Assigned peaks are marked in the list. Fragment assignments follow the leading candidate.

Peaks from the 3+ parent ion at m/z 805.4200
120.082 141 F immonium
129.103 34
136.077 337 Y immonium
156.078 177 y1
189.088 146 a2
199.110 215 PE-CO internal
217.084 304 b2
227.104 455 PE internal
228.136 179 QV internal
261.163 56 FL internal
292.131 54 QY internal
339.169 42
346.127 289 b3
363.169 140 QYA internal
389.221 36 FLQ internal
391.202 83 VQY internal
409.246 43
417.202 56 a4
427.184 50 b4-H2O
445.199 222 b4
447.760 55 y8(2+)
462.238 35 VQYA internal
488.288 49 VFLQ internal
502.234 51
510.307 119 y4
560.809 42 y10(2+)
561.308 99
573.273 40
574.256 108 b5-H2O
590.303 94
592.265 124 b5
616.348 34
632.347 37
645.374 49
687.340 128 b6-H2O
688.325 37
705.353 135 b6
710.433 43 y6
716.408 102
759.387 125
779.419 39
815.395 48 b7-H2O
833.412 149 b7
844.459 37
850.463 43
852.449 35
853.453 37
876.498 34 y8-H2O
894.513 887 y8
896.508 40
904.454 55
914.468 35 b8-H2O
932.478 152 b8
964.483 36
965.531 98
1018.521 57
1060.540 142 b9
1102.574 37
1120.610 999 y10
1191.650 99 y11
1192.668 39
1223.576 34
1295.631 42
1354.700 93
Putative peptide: SEEVFLQVQYAPEPSTVQILH, 99%
Error: +9.0 ppm; Bonds covered: 14 of 20; From protein: B-cell receptor CD22 (CD22, P20273); Residues: 320-340; Order taken from the database: S1-E2, P12-E13, P14-S15, T16-V17, Q18-L20

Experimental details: This one is from Homo sapiens. These are HCD spectra.